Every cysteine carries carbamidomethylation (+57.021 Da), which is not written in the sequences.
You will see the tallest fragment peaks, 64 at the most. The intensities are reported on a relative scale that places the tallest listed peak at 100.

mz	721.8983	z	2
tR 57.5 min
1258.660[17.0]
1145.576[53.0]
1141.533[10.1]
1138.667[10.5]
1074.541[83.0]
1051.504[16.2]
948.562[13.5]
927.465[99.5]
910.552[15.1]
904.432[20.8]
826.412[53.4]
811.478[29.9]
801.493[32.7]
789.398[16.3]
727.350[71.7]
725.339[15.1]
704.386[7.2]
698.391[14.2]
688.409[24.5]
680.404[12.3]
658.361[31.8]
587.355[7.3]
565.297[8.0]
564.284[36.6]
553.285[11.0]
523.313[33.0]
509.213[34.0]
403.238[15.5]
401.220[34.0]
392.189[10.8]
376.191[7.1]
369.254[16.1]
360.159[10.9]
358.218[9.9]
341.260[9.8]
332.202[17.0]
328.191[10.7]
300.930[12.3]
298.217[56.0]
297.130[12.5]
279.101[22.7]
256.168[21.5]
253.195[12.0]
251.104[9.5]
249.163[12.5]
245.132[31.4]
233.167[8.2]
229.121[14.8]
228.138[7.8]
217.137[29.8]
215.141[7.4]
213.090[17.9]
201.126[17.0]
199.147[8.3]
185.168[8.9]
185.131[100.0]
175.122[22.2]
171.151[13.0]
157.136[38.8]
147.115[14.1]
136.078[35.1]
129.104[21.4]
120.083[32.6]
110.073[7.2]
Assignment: LALAFTVYYPER (99%)
Modifications: none
Monoisotopic mass: 1441.7606 Da
Intensity explained: 55%
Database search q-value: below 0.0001
Taxon: Carnobacterium divergens
Ions assigned:
| m/z | ion |
|---|---|
| 185.131 | b2 |
| 927.465 | y7 |
| 1074.541 | y8 |
| 727.350 | y5 |
| 298.217 | b3 |
| 826.412 | y6 |
| 1145.576 | y9 |
| 157.136 | a2 |
| 564.284 | y4 |
| 136.078 | Imm-Y |
| 401.220 | y3 |
| 120.083 | Imm-F |
| 175.122 | y1 |
| 256.168 | int. ALA |
| 201.126 | int. TV |
| 332.202 | int. LAF |
| 1258.660 | y10 |
| 369.254 | b4 |
| 403.238 | int. ALAF |
| 341.260 | a4 |
Further peaks fit a co-eluting peptide: YDLFDMPISGER, charge 2, m/z 721.85; its peaks: b2 279.101, b3 392.189, y6 658.361, y7 789.398, y8 904.432, y9 1051.504

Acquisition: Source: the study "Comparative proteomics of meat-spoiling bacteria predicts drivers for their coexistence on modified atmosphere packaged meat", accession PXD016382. The sample: material: bacterial cells; medium: meat simulation medium; time: exponential growth phase. Protease used: trypsin. Instrument = Q Exactive HF-X; fragmentation = HCD.